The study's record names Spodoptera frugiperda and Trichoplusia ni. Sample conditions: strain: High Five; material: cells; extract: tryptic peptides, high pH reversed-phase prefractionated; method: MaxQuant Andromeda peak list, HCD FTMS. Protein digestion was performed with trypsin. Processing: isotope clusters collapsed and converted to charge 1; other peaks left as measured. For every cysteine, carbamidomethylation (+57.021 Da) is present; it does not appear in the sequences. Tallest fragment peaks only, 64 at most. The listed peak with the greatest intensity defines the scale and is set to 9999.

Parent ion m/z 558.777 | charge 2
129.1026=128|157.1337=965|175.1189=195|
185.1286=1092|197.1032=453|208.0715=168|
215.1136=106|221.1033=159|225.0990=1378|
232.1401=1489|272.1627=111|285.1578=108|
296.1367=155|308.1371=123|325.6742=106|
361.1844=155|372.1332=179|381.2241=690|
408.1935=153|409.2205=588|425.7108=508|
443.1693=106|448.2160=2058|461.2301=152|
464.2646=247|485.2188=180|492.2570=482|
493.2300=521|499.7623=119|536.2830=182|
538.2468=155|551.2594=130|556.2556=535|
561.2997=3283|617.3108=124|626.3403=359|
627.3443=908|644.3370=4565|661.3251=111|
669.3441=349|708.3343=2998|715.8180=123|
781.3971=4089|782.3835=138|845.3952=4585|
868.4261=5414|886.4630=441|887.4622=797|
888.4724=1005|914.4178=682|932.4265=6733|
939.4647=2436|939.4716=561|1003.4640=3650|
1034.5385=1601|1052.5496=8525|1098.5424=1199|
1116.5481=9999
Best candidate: IASHM(+15.99)ISEGR (confidence 99%)
Modifications: oxidation on M5
Chemical formula: C45H77N15O16S
Calculated mass: 1115.5393 Da
Explained intensity: 75%
Bonds covered: 9 of 9
Peaks accounted for:
129.1026=128 [unknown]|157.1337=965 [a2+]|175.1189=195 [y1+]|
185.1286=1092 [b2+]|197.1032=453 [unknown]|208.0715=168 [unknown]|
215.1136=106 [y2-NH3+]|221.1033=159 [unknown]|225.0990=1378 [unknown]|
232.1401=1489 [y2+]|272.1627=111 [b3+]|285.1578=108 [unknown]|
296.1367=155 [internal ASH]|308.1371=123 [unknown]|325.6742=106 [unknown]|
361.1844=155 [y3+]|372.1332=179 [internal SHM(+15.99)]|381.2241=690 [a4+]|
408.1935=153 [unknown]|409.2205=588 [b4+]|425.7108=508 [unknown]|
443.1693=106 [internal ASHM(+15.99)]|448.2160=2058 [y4+]|461.2301=152 [unknown]|
464.2646=247 [unknown]|485.2188=180 [internal SHM(+15.99)I]|492.2570=482 [b5-CH4SO+]|
493.2300=521 [y9-H2O++]|499.7623=119 [unknown]|536.2830=182 [unknown]|
538.2468=155 [b5-H2O+]|551.2594=130 [unknown]|556.2556=535 [b5+]|
561.2997=3283 [y5+]|617.3108=124 [unknown]|626.3403=359 [unknown]|
627.3443=908 [unknown]|644.3370=4565 [y6-CH4SO+]|661.3251=111 [unknown]|
669.3441=349 [b6+]|708.3343=2998 [y6+]|715.8180=123 [unknown]|
781.3971=4089 [y7-CH4SO+]|782.3835=138 [unknown]|845.3952=4585 [y7+]|
868.4261=5414 [y8-CH4SO+]|886.4630=441 [unknown]|887.4622=797 [unknown]|
888.4724=1005 [unknown]|914.4178=682 [y8-H2O+]|932.4265=6733 [y8+]|
939.4647=2436 [y9-CH4SO+]|939.4716=561 [unknown]|1003.4640=3650 [y9+]|
1034.5385=1601 [unknown]|1052.5496=8525 [unknown]|1098.5424=1199 [unknown]|
1116.5481=9999 [p+]